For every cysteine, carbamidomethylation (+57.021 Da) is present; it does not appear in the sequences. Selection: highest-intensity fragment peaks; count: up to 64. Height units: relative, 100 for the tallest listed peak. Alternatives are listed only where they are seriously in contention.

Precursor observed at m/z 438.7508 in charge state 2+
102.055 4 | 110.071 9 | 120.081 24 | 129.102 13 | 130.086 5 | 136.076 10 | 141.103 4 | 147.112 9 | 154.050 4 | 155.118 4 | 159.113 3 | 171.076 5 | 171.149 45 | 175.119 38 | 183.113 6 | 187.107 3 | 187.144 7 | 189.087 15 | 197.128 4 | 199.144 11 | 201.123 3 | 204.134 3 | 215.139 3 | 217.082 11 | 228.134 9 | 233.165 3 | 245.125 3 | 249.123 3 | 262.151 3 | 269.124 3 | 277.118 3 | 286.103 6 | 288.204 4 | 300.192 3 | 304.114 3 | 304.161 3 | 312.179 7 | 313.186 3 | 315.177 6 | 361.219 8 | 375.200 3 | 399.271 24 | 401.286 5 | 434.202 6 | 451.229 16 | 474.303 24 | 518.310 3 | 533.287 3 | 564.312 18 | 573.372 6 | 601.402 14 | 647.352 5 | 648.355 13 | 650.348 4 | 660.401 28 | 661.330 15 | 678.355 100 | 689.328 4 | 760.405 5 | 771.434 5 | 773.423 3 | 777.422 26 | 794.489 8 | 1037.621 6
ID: VVNLFER
Confidence in the match: secure
Not ruled out: none found
Modified residues: none | Error: +0.6 ppm | Explained intensity: 51% | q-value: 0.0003 | Observed mass: 875.487 Da
Labelled peaks: imm E = 102.055, imm F = 120.081, a2 = 171.149, y1 = 175.119, b2 = 199.144, NL internal = 228.134, FE-CO internal = 249.123, FE internal = 277.118, y2 = 304.161, b3 = 313.186, NLF internal = 375.200, y3-NH3 = 434.202, y3 = 451.229, y4 = 564.312, y5-NH3 = 661.330, y5 = 678.355, y6-NH3 = 760.405, y6 = 777.422

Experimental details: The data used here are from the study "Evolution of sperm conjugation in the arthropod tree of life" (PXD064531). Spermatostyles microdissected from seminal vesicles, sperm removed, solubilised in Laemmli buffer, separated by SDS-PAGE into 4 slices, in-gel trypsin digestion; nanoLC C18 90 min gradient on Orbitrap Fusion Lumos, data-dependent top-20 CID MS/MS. Sample details: organism: Cuerna striata; material: spermatostyles (pooled from several males); extract: SDS-PAGE gel slice, in-gel tryptic digest; fraction: gel slice 2. Digestion was done with trypsin. Instrument of acquisition: Orbitrap Fusion Lumos.